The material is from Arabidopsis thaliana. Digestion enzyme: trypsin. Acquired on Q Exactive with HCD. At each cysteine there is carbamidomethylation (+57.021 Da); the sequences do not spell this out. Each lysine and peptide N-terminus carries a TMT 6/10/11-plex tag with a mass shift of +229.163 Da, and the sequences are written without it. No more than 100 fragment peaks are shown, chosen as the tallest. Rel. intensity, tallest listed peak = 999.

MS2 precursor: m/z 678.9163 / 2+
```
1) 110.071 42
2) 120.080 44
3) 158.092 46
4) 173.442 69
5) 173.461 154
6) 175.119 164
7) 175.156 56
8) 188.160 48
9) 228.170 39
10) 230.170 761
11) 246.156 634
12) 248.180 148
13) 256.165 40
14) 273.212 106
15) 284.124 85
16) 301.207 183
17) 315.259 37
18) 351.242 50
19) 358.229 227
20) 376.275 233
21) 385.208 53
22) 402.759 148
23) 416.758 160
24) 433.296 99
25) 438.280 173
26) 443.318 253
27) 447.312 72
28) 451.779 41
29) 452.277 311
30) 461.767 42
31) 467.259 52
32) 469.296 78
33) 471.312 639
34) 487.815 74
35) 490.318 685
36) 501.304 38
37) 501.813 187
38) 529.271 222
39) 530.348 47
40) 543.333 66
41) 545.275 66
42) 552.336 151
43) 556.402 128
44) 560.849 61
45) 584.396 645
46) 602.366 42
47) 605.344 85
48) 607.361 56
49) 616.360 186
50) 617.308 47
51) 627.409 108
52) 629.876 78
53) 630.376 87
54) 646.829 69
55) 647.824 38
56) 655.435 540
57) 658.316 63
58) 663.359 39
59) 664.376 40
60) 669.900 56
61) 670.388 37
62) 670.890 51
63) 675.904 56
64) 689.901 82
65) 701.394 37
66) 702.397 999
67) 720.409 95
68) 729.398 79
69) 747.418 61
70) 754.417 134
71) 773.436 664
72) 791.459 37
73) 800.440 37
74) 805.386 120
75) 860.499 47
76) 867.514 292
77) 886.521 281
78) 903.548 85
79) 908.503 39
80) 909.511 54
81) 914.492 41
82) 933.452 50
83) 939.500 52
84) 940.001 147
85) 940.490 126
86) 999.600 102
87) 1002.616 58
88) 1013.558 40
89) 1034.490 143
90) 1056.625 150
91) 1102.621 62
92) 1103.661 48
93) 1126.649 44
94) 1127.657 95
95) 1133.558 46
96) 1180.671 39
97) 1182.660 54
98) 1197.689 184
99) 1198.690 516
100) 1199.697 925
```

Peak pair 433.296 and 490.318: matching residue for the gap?
The peaks are 57.022 apart, matching glycine (G) with residue mass 57.021.

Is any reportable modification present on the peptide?
Negative.

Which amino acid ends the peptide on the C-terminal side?
K (lysine).

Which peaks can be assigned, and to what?
- y1+, 376.275
- y2+, 433.296
- y3+, 490.318
- y4+, 605.344
- y5+, 702.397
- y6+, 773.436
- y7+, 886.521
- y8+, 999.600
- y9+, 1056.625
- b1+, 301.207
- b2+, 358.229
- b3+, 471.312
- b4+, 584.396
- b5+, 655.435
- b7+, 867.514
- a1+, 273.212
- a3+, 443.318
- a4+, 556.402
- int. APD, 284.124
- cleaved tag, 230.170

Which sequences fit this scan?
AGLIAPDGGK, 99%

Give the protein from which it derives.
ATP sulfurylase 1, chloroplastic (APS1, Q9LIK9), residues 48 to 57.

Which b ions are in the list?
b1, b2, b3, b4, b5 and b7.

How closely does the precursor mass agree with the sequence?
Compared with the calculated m/z (678.9162), the error amounts to +0.1 ppm.

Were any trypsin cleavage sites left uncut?
There are none.